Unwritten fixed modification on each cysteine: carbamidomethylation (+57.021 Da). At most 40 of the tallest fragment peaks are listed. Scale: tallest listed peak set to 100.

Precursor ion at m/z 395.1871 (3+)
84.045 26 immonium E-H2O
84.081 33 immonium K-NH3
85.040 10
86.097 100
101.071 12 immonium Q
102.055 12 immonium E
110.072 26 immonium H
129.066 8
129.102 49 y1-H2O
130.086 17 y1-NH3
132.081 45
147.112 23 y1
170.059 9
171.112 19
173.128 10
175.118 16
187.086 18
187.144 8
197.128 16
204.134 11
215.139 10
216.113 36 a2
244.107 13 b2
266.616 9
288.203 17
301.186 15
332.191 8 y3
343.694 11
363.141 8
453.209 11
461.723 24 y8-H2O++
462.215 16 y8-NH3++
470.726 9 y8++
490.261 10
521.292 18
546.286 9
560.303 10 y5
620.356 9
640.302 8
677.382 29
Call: GWENHVEGQK (confidence 0.90)
Mods: none
Chemical formula: C51H74N16O17
Theoretical neutral mass: 1182.5418 Da
Protein match: Cytoplasmic dynein 1 heavy chain 1 (Dync1h1, Q9JHU4)
Taxon: Mus musculus
Measured neutral mass: 1182.539 Da
Stretches of unproven order: G1-W2, E3-H5, V6-E7, G8-Q9

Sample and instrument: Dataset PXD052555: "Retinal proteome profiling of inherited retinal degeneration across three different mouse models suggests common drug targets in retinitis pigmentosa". Sample: Mus musculus. Retinal proteomes of inherited retinal degeneration mouse models were compared with age- and sex-matched wild-type mice to find shared disease pathways and possible drug targets in retinitis pigmentosa. This set holds the rd10 cohort reared in darkness to postnatal day 28, then moved to cyclic light and sampled at postnatal day 38, with 6 rd10 and 6 wild-type retinas analysed by data-dependent acquisition. Sample details: material: retina; genotype: Pde6b rd10 homozygous; health: retinitis pigmentosa model; time: postnatal day 38; setting: dark rearing to postnatal day 28, then cyclic light rearing for 9 days; sex: female. Cleaved with trypsin. The mass spectrometer used was Q Exactive, with HCD as the fragmentation method.